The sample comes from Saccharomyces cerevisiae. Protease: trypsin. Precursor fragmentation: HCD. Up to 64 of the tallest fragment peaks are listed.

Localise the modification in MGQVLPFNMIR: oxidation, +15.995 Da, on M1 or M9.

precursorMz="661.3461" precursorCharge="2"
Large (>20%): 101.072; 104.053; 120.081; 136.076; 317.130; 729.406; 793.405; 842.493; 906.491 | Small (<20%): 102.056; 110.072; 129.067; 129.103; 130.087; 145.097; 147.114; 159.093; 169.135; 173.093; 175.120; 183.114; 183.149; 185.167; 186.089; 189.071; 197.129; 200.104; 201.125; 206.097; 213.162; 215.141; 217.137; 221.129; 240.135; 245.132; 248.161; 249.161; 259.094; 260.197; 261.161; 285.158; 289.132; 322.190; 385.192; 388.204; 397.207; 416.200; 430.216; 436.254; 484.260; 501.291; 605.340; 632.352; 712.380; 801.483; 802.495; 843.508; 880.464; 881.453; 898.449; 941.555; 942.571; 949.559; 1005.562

Take b3 at 317.130, y6 at 793.405 and y7 at 906.491: this evidence fits M9 and not M1. M9 bears the modification, and the peptide is MGQVLPFNM[+15.9949]IR.

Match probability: 99%
Annotated peaks:
793.405 → y6
729.406 → y6-CH4SO
317.130 → b3
101.072 → imm Q
120.081 → imm F
842.493 → y7-CH4SO
906.491 → y7
104.053 → imm M
175.120 → y1
285.158 → GQV internal
388.204 → a4
416.200 → b4
1005.562 → y8
397.207 → y6++
189.071 → b2
289.132 → a3
632.352 → y5-CH4SO